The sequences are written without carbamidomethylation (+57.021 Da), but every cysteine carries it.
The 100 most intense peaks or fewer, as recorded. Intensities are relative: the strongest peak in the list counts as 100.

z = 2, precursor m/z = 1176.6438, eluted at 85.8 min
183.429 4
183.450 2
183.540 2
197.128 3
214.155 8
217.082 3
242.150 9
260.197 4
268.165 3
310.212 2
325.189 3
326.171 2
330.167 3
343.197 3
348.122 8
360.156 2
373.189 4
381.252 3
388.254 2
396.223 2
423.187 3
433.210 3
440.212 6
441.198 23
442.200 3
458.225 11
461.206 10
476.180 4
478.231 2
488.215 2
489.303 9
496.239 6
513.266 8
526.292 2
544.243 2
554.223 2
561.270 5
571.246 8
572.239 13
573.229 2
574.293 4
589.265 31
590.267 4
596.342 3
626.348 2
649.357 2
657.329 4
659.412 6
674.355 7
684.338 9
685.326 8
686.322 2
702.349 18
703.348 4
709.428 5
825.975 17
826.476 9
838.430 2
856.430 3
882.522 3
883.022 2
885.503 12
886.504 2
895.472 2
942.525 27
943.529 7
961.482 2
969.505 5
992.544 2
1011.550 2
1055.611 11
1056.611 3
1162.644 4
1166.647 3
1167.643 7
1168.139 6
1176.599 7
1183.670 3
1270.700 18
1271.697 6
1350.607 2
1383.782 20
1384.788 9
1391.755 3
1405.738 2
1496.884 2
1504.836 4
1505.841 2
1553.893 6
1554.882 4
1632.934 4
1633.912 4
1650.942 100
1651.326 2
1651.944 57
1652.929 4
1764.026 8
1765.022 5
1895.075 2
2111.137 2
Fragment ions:
260.197 y2
388.254 y3
489.303 y4
659.412 y6
885.503 y8
942.525 y9
1055.611 y10
1183.670 y11
1270.700 y12
1383.782 y13
1553.893 y15
1650.942 y16
825.975 y16(2+)
1764.026 y17
882.522 y17(2+)
1895.075 y18
2111.137 y20
242.150 b2
343.197 b3
458.225 b4
589.265 b5
702.349 b6
856.430 b8
969.505 b9
1166.647 y11-NH3
1632.934 y16-H2O
1633.912 y16-NH3
325.189 b3-H2O
326.171 b3-NH3
440.212 b4-H2O
441.198 b4-NH3
572.239 b5-NH3
684.338 b6-H2O
685.326 b6-NH3
214.155 a2
561.270 a5
674.355 a6
1167.643 precursor-H2O(2+)
217.082 TD internal
268.165 LPG internal
330.167 ITD internal
348.122 TDM internal
360.156 DML internal
381.252 LPGI internal
396.223 QLGP internal
461.206 ITDM internal
596.342 PGILSQ internal
442.200 b4-NH3 M+1
590.267 b5 M+1
703.348 b6 M+1
826.476 y16(2+) M+1
883.022 y17(2+) M+1
886.504 y8 M+1
943.529 y9 M+1
1056.611 y10 M+1
1168.139 precursor-H2O(2+) M+1
1271.697 y12 M+1
1384.788 y13 M+1
1651.944 y16 M+1
1765.022 y17 M+1
Top hit: QITDMLPGILSQLGPEGITQLK
Match confidence: 99%
Competing matches: -
Mods: none | Molecular formula: C104H178N26O33S | Calculated monoisotopic mass: 2351.2770 Da | Cleavages seen: 17 of 21 | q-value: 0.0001 | Source protein: Transcription factor BTF3 (PSYICH_LOCUS15410, A0A9P0GMB0) | Protein positions: 93-114

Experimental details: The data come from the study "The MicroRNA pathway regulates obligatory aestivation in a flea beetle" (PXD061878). In terms of species, the sample is from Psylliodes chrysocephalus. The sample: material: whole body, adult females (pool of 4). The protease used was trypsin. Acquired on Q Exactive with HCD.